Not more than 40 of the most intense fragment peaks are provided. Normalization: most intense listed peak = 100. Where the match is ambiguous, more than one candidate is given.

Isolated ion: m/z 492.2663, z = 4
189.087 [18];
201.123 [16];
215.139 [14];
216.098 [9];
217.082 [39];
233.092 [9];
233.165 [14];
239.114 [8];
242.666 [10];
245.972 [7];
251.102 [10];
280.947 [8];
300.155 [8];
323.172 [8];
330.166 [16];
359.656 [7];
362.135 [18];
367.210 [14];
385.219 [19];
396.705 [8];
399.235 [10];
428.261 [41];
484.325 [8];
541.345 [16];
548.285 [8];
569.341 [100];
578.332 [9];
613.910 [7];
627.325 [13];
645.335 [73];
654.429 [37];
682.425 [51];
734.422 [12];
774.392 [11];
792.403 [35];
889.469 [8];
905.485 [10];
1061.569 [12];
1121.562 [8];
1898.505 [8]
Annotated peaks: {"y3": 385.219, "y4": 548.285, "y5": 645.335, "y5++": 323.172, "y6": 792.403, "y6++": 396.705, "y7": 905.485, "y9": 1121.562, "b3": 399.235, "b5": 569.341, "b6": 682.425, "b9": 1061.569, "y3-H2O": 367.210, "y5-H2O": 627.325, "y6-H2O": 774.392, "a5": 541.345, "a6": 654.429, "int SE-CO": 189.087, "int SE": 217.082, "int YS-H2O": 233.092, "int HT": 239.114, "int YS": 251.102, "int EIG": 300.155, "int SEI": 330.166}
Top hit: IREIGIYSEIFPYHTK
ID confidence: very high
Other contenders: none
Modifications: none | Calculated monoisotopic mass: 1965.0360 Da | Precursor mass error: +0.0 ppm | Share of listed intensity explained: 73% | Backbone bonds with an ion: 9 of 15 | Source protein: GMP synthase [glutamine-hydrolyzing] (guaA, Q8KFZ5) | Precursor neutral mass: 1965.036 Da

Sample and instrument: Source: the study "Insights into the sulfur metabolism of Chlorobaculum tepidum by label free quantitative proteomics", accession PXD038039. The material is from Chlorobaculum tepidum TLS. Sample details: material: whole cell lysate; time: 40 hours post incubation. Enzyme: trypsin. Precursors were fragmented using HCD.